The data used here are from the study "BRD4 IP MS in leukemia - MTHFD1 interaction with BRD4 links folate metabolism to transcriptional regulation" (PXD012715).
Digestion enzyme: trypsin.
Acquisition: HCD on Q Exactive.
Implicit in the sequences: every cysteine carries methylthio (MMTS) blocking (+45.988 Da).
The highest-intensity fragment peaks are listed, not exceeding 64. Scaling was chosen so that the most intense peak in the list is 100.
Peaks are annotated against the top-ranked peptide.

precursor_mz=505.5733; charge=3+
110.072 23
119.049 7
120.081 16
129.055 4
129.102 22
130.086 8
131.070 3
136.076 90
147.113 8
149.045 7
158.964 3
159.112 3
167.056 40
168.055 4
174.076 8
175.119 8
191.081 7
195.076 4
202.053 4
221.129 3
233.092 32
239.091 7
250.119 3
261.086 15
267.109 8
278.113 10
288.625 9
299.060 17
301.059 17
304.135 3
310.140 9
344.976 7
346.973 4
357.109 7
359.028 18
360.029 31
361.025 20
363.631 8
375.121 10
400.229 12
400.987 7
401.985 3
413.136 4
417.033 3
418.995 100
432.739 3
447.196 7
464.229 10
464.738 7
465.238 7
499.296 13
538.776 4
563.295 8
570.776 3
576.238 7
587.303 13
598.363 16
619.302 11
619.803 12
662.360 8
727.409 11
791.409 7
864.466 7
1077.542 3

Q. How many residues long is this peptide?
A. Residues: 13.

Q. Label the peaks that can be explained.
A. [(175.119, "y(1) +R"), (464.229, "y(4) +AM[+15.9949]A"), (563.295, "y(5) +V"), (662.360, "y(6) +V"), (791.409, "y(7) +E"), (464.738, "y(8)^2 +H"), (570.776, "y(10)^2 +PD"), (619.302, "y(11)^2 +P"), (278.113, "b(2) +YN"), (400.229, "y(4)-CH4SO"), (447.196, "y(4)-NH3"), (499.296, "y(5)-CH4SO"), (598.363, "y(6)-CH4SO"), (727.409, "y(7)-CH4SO"), (864.466, "y(8)-CH4SO"), (432.739, "y(8)-CH4SO^2"), (538.776, "y(10)-CH4SO^2"), (587.303, "y(11)-CH4SO^2"), (261.086, "b(2)-NH3"), (250.119, "a(2)"), (310.140, "internal PPD"), (576.238, "internal PPDHE"), (110.072, "immonium H"), (136.076, "immonium Y"), (465.238, "y(8)^2 M+1"), (619.803, "y(11)^2 M+1")]

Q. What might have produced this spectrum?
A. YNPPDHEVVAM[+15.9949]AR (99%)

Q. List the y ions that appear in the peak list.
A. y1, y4, y5, y6, y7, y8, y10 and y11.

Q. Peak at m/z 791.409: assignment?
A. The ion at m/z 791.409 is y(7), corresponding to the last 7 residues (EVVAMAR), charge 1+.

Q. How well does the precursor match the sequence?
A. m/z calculated: 505.5734. Resulting error: -0.2 ppm.

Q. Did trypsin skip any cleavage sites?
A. None were missed.